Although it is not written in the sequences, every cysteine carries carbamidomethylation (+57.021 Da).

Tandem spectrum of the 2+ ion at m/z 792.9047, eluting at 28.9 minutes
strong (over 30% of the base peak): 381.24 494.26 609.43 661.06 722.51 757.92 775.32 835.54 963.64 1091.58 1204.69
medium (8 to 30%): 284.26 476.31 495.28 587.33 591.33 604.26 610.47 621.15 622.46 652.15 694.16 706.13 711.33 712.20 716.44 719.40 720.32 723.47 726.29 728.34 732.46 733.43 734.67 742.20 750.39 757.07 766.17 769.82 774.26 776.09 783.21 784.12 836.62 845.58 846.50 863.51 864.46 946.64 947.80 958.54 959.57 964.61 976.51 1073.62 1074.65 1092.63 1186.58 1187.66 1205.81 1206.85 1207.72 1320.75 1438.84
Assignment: YTNDQQILDLPHK
Posterior probability: 99%
Alternative assignments: n/a
Modified residues: none
Error: +0.3 ppm
Intensity explained: 69%
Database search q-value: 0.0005
Protein match: Glyceraldehyde-3-phosphate dehydrogenase 1 (gapA, P09124)
Residues: 181-193
Measured neutral mass: 1583.795 Da
Cleavage: one end was not made by the enzyme
Residues whose order the peaks leave open: Y1-T2, D9-L10
Labelled peaks: y2 at 284.26, y3 at 381.24, b4-H2O or y4-H2O at 476.31, b4 at 494.26, b4 isotope at 495.28, b5-H2O at 604.26, y5 at 609.43, y5 isotope at 610.47, b5 at 622.46, y11^2+ at 661.06, y6 at 722.51, y6 isotope at 723.47, b6-H2O at 732.46, b6-NH3 at 733.43, b6 at 750.39, precursor-H2O^2+ at 784.12, y7 at 835.54, y7 isotope at 836.62, b7-NH3 at 846.50, b7 at 863.51, b7 isotope at 864.46, y8-NH3 at 946.64, y8-NH3 isotope at 947.80, b8-H2O at 958.54, b8-NH3 at 959.57, y8 at 963.64, y8 isotope at 964.61, b8 at 976.51, b9-H2O or y9-H2O at 1073.62, b9 or y9 at 1091.58, b10-H2O at 1186.58, b10-NH3 at 1187.66, b10 at 1204.69, b10 isotope at 1205.81, y10 at 1206.85, y10 isotope at 1207.72, y11 at 1320.75, b12 at 1438.84

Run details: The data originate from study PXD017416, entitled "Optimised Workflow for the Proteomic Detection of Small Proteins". In terms of species, the sample is from Bacillus subtilis subsp. subtilis str. 168. Sample conditions: strain: 168 trp+; material: cells (intracellular proteins); extract: Lys-C digest; method: LTQ Orbitrap Elite, CID. Fragmentation method: CID. Expect fragment mass errors of up to 0.5 m/z.